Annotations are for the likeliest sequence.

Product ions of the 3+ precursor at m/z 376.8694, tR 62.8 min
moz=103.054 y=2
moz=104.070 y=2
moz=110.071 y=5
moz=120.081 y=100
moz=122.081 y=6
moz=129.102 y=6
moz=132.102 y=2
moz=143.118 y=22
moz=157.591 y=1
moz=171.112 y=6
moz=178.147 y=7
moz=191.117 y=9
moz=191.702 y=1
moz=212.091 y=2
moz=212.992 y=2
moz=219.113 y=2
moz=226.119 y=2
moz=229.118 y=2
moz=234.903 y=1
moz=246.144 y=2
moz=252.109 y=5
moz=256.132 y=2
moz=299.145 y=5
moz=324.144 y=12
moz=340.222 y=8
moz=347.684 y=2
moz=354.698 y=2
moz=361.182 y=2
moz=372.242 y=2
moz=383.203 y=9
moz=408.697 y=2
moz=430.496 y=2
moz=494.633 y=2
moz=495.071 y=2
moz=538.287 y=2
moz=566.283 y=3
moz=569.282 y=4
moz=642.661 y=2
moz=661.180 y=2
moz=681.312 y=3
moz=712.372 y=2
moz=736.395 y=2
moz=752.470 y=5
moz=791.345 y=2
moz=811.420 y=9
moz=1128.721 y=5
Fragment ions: 132.102 (y1 +L) | 246.144 (y2 +N) | 383.203 (y3 +H) | 569.282 (y4 +W) | 811.420 (y6 +NK) | 219.113 (b2 +FA) | 229.118 (y2-NH3) | 191.117 (a2) | 143.118 (int(AV-CO)) | 171.112 (int(AV)) | 252.109 (int(HN)) | 324.144 (int(WH)) | 566.283 (int(NKWH)) | 110.071 (imm(H)) | 120.081 (imm(F))
Proposed peptide: FAVNKWHNL (very high, 99%)
Calculated monoisotopic mass: 1127.5876 Da; Precursor mass error: -1.1 ppm; Bonds covered: 6 of 8; Protein match: Lipopolysaccharide-responsive and beige-like anchor protein (LRBA, P50851); Location: 2545-2553; Order taken from the database: F1-A2, N4-K5

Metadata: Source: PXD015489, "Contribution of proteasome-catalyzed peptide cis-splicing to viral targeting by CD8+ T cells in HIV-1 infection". Sample: Homo sapiens. Conditions of this sample: strain: CD4.221 HLA-C*03:03 transfectant; material: B cell line cells; treatment: HIV-1 NL4-3 infection; extract: HLA class I-bound peptides (W6/32 immunoprecipitation). The analysis was done without digesting the sample with a protease. Source instrument: Orbitrap Fusion Lumos.